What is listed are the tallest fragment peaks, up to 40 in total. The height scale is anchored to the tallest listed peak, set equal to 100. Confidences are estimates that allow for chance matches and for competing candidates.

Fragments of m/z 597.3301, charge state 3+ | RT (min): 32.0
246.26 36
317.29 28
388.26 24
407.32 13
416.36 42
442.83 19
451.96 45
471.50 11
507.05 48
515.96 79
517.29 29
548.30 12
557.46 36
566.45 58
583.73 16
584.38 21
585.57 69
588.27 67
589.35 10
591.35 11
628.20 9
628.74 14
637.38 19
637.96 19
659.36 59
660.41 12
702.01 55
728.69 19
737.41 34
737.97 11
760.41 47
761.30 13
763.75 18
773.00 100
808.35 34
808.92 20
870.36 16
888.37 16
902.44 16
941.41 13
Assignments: y2 +AR 246.26, y3 +A 317.29, y4 +A 388.26, y5 +E 517.29, y6 +A 588.27, y7 +A 659.36, y9 +QT 888.37, b6++ 416.36, b7 +A 902.44, b7++ 451.96, b9++ +QT 566.45, b11++ +AA 637.38, b12++ +E 702.01, b13++ +A 737.41, b14++ +A 773.00, b15++ +A 808.35, b9-H2O++ 557.46, b13-H2O++ 728.69, y11++ or b8++ 515.96, y8 or b5 760.41, prec-H2O+++ 591.35, y7 isotope 660.41
Interpretation: K[+229.1629]GTPFAAQTAAEAAAR
Confidence in the match: 95%
Next best: none in contention
Modifications: a TMT 6/10/11-plex tag on K1
Calculated monoisotopic mass: 1788.9685 Da
Matched intensity: 71%
Bond coverage: 9 of 15
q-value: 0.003

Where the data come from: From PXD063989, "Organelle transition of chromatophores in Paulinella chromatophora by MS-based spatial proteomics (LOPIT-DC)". The sample under study is from Paulinella chromatophora. The sample: material: cells; channels: 10 differential centrifugation fractions plus whole cell lysate. Enzyme: trypsin. Note that the data were acquired on Orbitrap Fusion Lumos with CID fragmentation. Expect fragment mass errors of up to 0.5 m/z.